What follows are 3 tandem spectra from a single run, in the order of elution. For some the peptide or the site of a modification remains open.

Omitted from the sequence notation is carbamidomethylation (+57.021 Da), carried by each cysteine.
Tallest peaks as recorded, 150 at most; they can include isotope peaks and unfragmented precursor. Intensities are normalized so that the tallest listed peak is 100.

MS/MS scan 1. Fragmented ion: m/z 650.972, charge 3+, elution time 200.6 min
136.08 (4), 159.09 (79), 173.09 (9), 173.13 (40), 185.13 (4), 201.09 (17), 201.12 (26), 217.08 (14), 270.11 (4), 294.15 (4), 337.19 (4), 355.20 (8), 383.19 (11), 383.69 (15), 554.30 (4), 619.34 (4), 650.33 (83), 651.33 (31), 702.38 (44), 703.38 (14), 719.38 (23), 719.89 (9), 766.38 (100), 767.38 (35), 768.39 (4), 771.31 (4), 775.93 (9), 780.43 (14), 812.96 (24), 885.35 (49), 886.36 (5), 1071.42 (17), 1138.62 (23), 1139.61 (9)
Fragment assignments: 294.15 y2 | 554.30 y4 | 766.38 y6 | 383.69 y6++ | 771.31 b7 | 885.35 b8 | 1071.42 b9 | 702.38 y6-CH4SO | 173.09 internal TA | 159.09 immonium W | 703.38 y6-CH4SO isotope | 767.38 y6 isotope | 768.39 y6 2nd isotope | 886.36 b8 isotope
Sequence: THDMNTANWIPDLFM[Oxidation]K selected as M+1
Confidence in the match: medium

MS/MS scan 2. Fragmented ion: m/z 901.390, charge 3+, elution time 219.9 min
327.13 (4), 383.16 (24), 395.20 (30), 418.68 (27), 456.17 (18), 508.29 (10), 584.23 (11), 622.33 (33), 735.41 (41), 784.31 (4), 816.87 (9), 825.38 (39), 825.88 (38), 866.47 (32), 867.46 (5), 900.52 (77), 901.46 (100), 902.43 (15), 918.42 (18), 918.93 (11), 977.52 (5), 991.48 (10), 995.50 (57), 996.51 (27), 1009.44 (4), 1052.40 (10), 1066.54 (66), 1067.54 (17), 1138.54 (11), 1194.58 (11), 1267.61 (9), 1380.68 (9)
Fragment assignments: 395.20 y3 | 508.29 y4 | 622.33 y5 | 735.41 y6 | 866.47 y7 | 995.50 y8 | 1066.54 y9 | 1194.58 y10 | 825.38 y14++ | 918.42 y15++ | 1052.40 b8 | 816.87 y14-NH3++ | 327.13 internal PDN | 456.17 internal PDNE | 584.23 internal PDNEQ | 825.88 y14++ isotope | 996.51 y8 isotope | 1067.54 y9 isotope
Sequence: EGDQYSWWPDNEQAEMLNLGYR selected as M+1
Confidence in the match: fairly high
Backbone bonds with an ion: 10 of 21

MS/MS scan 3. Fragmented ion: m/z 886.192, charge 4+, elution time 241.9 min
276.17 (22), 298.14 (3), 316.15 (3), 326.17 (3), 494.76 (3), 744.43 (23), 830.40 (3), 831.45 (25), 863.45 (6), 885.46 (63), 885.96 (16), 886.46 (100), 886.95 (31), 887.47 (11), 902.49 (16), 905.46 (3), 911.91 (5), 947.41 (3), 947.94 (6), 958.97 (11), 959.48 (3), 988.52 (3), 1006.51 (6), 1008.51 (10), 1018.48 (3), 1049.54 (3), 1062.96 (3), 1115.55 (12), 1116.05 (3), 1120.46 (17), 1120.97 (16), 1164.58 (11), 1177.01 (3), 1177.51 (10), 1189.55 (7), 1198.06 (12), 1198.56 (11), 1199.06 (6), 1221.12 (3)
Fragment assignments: 276.17 y2 | 326.17 y5++ | 830.40 y15++ | 1018.48 y18++ | 1198.06 y22++ | 863.45 b8 | 1189.55 y22-NH3++ | 1198.56 y22++ isotope | 1199.06 y22++ 2nd isotope
Sequence: TLGYDTLVIAVGSNTNDFGTLGAAQHCLFLDTR selected as M+1
Confidence in the match: low

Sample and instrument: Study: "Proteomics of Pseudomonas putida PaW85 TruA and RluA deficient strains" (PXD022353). The sample derives from Pseudomonas putida KT2440. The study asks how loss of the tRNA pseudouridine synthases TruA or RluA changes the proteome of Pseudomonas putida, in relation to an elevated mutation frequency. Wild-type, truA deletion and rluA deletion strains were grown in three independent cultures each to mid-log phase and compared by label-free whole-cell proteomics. Conditions of this sample: strain: PaW85 (KT2440 isogenic); material: whole cells; genotype: truA deletion; medium: M9 glucose + casamino acids; time: mid-log phase. The protease used was trypsin. Instrument of acquisition: LTQ Orbitrap XL.